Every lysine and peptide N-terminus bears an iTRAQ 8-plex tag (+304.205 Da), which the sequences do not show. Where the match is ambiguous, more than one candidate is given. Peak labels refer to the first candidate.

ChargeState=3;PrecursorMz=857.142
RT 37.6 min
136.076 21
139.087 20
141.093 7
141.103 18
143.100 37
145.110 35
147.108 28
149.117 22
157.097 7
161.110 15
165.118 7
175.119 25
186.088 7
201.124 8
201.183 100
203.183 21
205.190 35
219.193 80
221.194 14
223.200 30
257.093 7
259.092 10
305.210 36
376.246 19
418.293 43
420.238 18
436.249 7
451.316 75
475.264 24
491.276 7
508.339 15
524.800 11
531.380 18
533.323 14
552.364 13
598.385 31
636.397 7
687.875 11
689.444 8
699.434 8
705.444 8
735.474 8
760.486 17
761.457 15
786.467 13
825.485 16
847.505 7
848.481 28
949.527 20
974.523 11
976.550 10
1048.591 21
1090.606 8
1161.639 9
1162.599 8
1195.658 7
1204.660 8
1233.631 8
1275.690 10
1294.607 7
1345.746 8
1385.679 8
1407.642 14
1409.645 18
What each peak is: 136.076 = imm. Y; 186.088 = int(GGA); 305.210 = tag ion; 418.293 = b1; 451.316 = y1; 524.800 = y6(2+); 531.380 = b2; 598.385 = y2; 689.444 = b4; 760.486 = b5; 761.457 = y3; 847.505 = b6; 848.481 = y4; 976.550 = b7; 1048.591 = y6; 1090.606 = b9; 1161.639 = b10; 1195.658 = y7; 1275.690 = b11
Interpretation: IISAASEGGANVFTVSYFK
Probability: 98%
PTMs: only the fixed ones; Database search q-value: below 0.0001; Observed mass: 2568.404 Da; Stretches of unproven order: S3-A4, T14-V15

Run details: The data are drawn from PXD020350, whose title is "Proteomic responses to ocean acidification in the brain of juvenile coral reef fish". Sample source (organism): Acanthochromis polyacanthus. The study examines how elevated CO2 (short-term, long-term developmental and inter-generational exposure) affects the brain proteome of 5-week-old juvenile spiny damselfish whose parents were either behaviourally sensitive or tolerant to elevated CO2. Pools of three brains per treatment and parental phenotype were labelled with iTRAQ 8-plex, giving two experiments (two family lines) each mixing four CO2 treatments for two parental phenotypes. The sample: material: whole brain; time: juvenile, 5 weeks old; extract: protein, tryptic peptides, SCX fractionated; mixed channels: control and elevated CO2 (short-term, long-term, inter-generational) for sensitive and tolerant parental phenotypes. The peptides come from proteins digested with trypsin. Instrument = Q Exactive HF.